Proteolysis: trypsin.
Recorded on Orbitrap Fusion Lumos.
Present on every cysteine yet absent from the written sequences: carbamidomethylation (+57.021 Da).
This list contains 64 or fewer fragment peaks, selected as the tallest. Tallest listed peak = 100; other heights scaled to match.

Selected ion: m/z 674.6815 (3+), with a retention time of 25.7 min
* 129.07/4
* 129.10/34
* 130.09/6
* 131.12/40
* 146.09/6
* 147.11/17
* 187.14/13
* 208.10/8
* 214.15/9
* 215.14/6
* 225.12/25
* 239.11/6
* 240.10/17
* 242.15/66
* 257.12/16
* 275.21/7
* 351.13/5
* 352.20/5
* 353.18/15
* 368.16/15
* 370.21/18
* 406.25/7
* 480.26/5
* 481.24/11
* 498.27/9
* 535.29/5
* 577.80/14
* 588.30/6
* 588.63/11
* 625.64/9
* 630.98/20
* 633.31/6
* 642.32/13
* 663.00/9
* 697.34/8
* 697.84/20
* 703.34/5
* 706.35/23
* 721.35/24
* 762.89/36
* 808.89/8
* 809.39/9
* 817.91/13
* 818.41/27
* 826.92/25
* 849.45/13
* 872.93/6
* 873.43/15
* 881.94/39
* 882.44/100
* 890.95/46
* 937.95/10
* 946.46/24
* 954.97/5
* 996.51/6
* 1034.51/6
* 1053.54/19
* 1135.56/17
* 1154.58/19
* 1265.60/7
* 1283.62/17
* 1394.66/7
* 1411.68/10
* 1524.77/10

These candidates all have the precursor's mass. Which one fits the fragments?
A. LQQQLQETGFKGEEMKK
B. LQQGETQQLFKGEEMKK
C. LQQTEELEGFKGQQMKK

Option: A; peptide: LQQQLQETGFKGEEMKK.

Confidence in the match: 99%
Fragment matches: y1 147.11, y2 275.21, y3 406.25, y4 535.29, y6 721.35, y7 849.45, y8 996.51, y9 1053.54, y10 1154.58, y10++ 577.80, y11 1283.62, y11++ 642.32, y12 1411.68, y12++ 706.35, y13 1524.77, y13++ 762.89, y14++ 826.92, y15++ 890.95, y16++ 954.97, b2 242.15, b3 370.21, b4 498.27, b14++ 808.89, y1-H2O 129.10, y1-NH3 130.09, y6-H2O 703.34, y11-H2O++ 633.31, y12-NH3 1394.66, y12-H2O++ 697.34, y12-NH3++ 697.84, y14-H2O++ 817.91, y14-NH3++ 818.41, y15-H2O++ 881.94, y15-NH3++ 882.44, y16-NH3++ 946.46, b2-NH3 225.12, b3-H2O 352.20, b3-NH3 353.18, b4-H2O 480.26, b4-NH3 481.24, a2 214.15, QQ internal 257.12, b14++ isotope 809.39